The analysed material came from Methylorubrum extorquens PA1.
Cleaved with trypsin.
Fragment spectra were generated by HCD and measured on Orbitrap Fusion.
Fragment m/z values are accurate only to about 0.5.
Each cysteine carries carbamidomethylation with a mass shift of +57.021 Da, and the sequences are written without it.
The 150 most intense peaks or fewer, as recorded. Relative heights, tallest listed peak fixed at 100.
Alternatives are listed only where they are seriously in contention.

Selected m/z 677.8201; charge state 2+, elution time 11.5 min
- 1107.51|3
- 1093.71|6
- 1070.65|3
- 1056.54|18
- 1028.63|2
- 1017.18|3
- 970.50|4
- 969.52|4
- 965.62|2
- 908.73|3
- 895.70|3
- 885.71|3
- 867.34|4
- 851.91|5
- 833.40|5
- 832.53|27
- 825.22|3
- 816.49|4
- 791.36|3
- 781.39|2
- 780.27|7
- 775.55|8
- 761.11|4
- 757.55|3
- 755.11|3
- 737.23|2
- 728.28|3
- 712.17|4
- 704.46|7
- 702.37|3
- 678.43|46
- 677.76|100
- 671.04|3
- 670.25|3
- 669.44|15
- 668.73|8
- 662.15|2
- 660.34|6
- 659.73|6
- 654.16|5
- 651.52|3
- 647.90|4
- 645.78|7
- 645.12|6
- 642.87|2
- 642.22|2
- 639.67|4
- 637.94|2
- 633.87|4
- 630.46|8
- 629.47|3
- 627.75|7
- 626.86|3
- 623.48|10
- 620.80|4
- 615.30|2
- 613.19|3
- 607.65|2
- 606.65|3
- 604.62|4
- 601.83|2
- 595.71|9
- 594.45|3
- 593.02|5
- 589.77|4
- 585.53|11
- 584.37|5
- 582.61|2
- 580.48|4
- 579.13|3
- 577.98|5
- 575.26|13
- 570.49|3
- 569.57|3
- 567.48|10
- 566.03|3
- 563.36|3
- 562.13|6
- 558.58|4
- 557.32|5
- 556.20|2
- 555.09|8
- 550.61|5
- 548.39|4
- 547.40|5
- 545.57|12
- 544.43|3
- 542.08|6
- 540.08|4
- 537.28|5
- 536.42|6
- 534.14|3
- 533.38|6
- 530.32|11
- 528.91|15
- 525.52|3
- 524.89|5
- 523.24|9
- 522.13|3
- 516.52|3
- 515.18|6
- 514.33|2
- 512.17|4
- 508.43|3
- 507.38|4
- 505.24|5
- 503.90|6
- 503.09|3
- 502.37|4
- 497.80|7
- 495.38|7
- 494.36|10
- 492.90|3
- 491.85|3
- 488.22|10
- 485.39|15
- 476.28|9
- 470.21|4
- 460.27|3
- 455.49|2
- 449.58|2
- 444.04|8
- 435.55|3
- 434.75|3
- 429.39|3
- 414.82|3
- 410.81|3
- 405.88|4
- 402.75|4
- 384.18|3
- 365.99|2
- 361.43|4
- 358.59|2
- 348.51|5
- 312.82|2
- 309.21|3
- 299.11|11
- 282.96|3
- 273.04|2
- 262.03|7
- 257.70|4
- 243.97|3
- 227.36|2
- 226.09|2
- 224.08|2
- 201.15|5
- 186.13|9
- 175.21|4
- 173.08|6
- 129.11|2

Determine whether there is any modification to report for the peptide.
No, nothing to report.

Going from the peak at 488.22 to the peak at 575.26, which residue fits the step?
Here the gap is 87.04, a match for serine (S) with its residue mass of 87.03.

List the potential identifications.
NALSHGAESPESR
Reliability: 0.99
Lower-ranked matches: none close

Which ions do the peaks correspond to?
175.21: y1
488.22: y4
575.26: y5
832.53: y8
969.52: y9
485.39: y9++
1056.54: y10
528.91: y10++
585.53: y11++
186.13: b2
299.11: b3
523.24: b5
780.27: b8
867.34: b9
470.21: y4-H2O
557.32: y5-H2O
505.24: b5-H2O
668.73: p-H2O++
781.39: b8 iso1
833.40: y8 iso1

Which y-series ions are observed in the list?
y1, y4, y5, y8, y9, y10 and y11.